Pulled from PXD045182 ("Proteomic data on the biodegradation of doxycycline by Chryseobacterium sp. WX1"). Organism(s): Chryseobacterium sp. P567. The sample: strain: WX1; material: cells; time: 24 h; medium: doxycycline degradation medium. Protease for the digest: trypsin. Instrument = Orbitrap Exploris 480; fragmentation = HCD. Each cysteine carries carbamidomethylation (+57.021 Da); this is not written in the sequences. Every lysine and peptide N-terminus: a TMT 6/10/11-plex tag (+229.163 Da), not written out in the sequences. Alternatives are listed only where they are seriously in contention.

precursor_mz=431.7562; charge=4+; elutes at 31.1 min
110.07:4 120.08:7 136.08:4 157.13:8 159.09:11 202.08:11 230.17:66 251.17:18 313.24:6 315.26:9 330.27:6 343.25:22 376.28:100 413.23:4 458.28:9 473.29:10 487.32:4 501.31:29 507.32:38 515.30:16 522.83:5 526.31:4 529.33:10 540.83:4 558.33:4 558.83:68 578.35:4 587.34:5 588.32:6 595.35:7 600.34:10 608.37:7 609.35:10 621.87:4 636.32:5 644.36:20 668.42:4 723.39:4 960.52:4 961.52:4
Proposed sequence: LWDKDTMK
Certainty: 0.99
PTMs: only the fixed ones
Molecular formula: C70[13C]12H133N14[15N]3O20S
Monoisotopic mass: 1722.9947 Da
Explained intensity: 74%
Backbone bonds with an ion: 7 of 7
Fragment matches:
- 376.28: y1 +K
- 507.32: y2 +M
- 608.37: y3 +T
- 723.39: y4 +D
- 540.83: y5++ +K
- 343.25: b1 +L
- 529.33: b2 +W
- 644.36: b3 +D
- 501.31: b4++ +K
- 558.83: b5++ +D
- 609.35: b6++ +T
- 600.34: b6-H2O++
- 315.26: a1
- 473.29: internal-DK
- 588.32: internal-DKD
- 159.09: immonium W
- 230.17: cleaved tag